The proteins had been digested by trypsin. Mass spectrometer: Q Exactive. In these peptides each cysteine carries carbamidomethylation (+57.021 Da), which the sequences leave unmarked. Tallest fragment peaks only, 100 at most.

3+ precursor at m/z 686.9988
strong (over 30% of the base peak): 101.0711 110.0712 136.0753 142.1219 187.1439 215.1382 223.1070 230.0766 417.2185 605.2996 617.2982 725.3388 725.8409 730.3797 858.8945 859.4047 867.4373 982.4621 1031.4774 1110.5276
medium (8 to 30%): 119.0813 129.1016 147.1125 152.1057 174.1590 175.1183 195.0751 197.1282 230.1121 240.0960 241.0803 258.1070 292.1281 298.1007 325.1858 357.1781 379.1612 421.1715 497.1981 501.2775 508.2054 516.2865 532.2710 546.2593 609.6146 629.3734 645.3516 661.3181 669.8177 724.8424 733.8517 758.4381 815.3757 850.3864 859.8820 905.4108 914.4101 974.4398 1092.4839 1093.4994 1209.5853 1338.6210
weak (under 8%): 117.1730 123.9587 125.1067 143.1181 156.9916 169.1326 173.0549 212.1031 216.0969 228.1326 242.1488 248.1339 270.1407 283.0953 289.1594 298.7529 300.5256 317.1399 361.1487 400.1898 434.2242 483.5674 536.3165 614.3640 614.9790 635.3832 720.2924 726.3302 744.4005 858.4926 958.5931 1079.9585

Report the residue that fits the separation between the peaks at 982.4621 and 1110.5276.
The spacing of 128.0655 matches glutamine (Q), whose residue mass is 128.0586.

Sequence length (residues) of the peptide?
Residue count: 18.

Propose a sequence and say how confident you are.
LTQSYQEVQDHLAEGANR - 99%

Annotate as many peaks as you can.
ion	m/z
y1	175.1183
y2	289.1594
y4	417.2185
y5	546.2593
y6	617.2982
y7	730.3797
y8	867.4373
y8^2+	434.2242
y9	982.4621
y10	1110.5276
y11	1209.5853
y11^2+	605.2996
y12	1338.6210
y12^2+	669.8177
y13^2+	733.8517
y14^2+	815.3757
y15^2+	858.8945
b2	215.1382
b7	850.3864
y4-NH3	400.1898
y7-NH3^2+	357.1781
y10-NH3	1093.4994
y13-H2O^2+	724.8424
y13-NH3^2+	725.3388
y16-NH3^2+	914.4101
b2-H2O	197.1282
b3-H2O	325.1858
a2	187.1439
internal TQ-H2O	212.1031
internal QS	216.0969
internal VQ	228.1326
internal TQ	230.1121
internal QE-H2O	240.0960
internal QE	258.1070
internal YQ	292.1281
internal QSY-H2O	361.1487
internal QSY	379.1612
internal YQE	421.1715
immonium Q	101.0711
immonium H	110.0712
immonium Y	136.0753
y13-NH3^2+ isotope	725.8409

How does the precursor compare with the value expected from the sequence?
The m/z calculates to 686.9995, so the error is -1.0 ppm.

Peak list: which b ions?
b2 and b7.

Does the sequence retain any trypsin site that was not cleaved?
Count: 0.